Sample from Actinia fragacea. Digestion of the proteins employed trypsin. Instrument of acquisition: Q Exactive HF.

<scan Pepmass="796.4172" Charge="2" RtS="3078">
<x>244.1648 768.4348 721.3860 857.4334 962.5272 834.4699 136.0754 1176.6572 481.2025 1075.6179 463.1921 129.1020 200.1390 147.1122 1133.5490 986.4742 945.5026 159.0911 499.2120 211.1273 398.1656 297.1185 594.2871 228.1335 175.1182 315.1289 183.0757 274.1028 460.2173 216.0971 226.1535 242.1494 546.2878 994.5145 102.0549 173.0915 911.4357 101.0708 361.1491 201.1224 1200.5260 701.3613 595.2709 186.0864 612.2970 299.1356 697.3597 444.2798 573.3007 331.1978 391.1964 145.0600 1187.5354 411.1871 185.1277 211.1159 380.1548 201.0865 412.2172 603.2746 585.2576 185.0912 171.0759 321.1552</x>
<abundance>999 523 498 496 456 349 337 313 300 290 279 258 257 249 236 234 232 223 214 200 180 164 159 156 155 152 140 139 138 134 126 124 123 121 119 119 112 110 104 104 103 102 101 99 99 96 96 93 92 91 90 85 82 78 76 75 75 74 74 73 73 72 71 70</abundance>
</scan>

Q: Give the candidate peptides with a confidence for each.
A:
* EANTTIQLGGYTVPK (0.99)

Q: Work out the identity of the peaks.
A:
m/z 147.1122: y1
m/z 244.1648: y2
m/z 444.2798: y4
m/z 721.3860: y7
m/z 834.4699: y8
m/z 962.5272: y9
m/z 1075.6179: y10
m/z 1176.6572: y11
m/z 201.0865: b2
m/z 315.1289: b3
m/z 129.1020: y1-18
m/z 226.1535: y2-18
m/z 945.5026: y9-17
m/z 183.0757: b2-18
m/z 297.1185: b3-18
m/z 398.1656: b4-18
m/z 499.2120: b5-18
m/z 612.2970: b6-18
m/z 911.4357: b9-17
m/z 102.0549: a1
m/z 173.0915: a2
m/z 186.0864: internal AN
m/z 201.1224: internal TV
m/z 216.0971: internal NT
m/z 228.1335: internal LGG
m/z 242.1494: internal IQ
m/z 391.1964: internal LGGY
m/z 101.0708: imm(Q)
m/z 136.0754: imm(Y)

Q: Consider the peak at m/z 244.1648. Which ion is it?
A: The signal at m/z 244.1648 is annotated y2: the last 2 residues (PK), charge 1+.